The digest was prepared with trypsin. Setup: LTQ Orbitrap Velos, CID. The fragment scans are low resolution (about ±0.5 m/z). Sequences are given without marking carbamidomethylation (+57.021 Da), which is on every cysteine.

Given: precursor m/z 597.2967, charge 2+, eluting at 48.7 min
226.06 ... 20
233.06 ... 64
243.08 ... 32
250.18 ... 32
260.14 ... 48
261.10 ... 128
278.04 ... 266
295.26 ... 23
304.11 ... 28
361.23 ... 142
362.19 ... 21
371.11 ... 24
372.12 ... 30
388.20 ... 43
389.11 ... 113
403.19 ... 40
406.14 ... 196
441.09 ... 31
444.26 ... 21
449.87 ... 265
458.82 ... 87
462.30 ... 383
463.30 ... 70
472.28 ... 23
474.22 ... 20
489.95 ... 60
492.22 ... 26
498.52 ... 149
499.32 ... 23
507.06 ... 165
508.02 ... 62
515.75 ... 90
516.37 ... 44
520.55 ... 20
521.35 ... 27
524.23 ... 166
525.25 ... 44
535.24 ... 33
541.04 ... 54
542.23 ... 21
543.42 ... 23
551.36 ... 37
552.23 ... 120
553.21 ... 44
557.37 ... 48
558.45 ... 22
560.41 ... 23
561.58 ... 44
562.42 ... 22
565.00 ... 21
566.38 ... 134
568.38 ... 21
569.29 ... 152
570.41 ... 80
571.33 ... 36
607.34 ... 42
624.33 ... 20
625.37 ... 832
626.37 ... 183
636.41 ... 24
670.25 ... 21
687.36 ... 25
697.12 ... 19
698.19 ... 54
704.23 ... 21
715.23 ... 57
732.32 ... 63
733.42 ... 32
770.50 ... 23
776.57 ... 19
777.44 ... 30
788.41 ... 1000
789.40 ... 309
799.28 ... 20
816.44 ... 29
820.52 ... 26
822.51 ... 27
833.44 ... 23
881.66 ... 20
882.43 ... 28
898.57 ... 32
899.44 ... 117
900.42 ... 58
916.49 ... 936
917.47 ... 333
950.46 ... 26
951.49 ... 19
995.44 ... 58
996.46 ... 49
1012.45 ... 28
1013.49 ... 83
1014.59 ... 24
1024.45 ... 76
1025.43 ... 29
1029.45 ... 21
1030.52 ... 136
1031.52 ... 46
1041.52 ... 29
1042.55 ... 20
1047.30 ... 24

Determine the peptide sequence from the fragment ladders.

The 2+ precursor at m/z 597.2967 corresponds to a neutral mass of 1192.579 Da.

Take water plus a proton (19.018) as the start and read the y series from the C-terminus:
y? 361.23: +342.21 = a mass that would fit R + W
y? 462.30: +101.07 = T
y? 625.37: +163.07 = Y
y? 788.41: +163.04 = Y
y? 916.49: +128.08 = K/Q
y? 1030.52: +114.03 = N
Delta mass, final y ion to intact peptide (MH+): 163.07 = Y

b ions, from the N-terminus, starting at a proton (1.007):
b2 278.04: +277.03 = a mass that would fit N + Y
b3 406.14: +128.10 = K/Q
b4 569.29: +163.15 = Y
b5 732.32: +163.03 = Y
b6 833.44: +101.12 = T
Subtracting water and the last b ion from MH+: 342.14 = a mass that would fit R + W

That gives YN(K/Q)YYT[gap 342.21]; these steps do not settle the rest.

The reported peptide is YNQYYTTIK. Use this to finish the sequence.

The gap of 342.21 is TIK, calculated 342.227.
The whole peptide comes to 1192.576 Da, against 1192.579 measured.

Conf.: very strong, 99%
Identified fragments: y3 = 361.23, y4 = 462.30, y5 = 625.37, y6 = 788.41, y7 = 916.49, y7 2+ = 458.82, y8 = 1030.52, y8 2+ = 515.75, b2 = 278.04, b3 = 406.14, b4 = 569.29, b5 = 732.32, b6 = 833.44, y4-H2O = 444.26, y5-H2O = 607.34, y6-H2O = 770.50, y7-NH3 = 899.44, y7-H2O 2+ = 449.87, y8-NH3 = 1013.49, b2-NH3 = 261.10, b3-H2O = 388.20, b3-NH3 = 389.11, b4-NH3 = 552.23, b5-NH3 = 715.23, b8-H2O = 1029.45, a2 = 250.18, y3 isotope = 362.19, y4 isotope = 463.30, b4-NH3 isotope = 553.21, y5 isotope = 626.37, b5 isotope = 733.42, y6 isotope = 789.40, y7-NH3 isotope = 900.42, y7 isotope = 917.47, y8-NH3 isotope = 1014.59, y8 isotope = 1031.52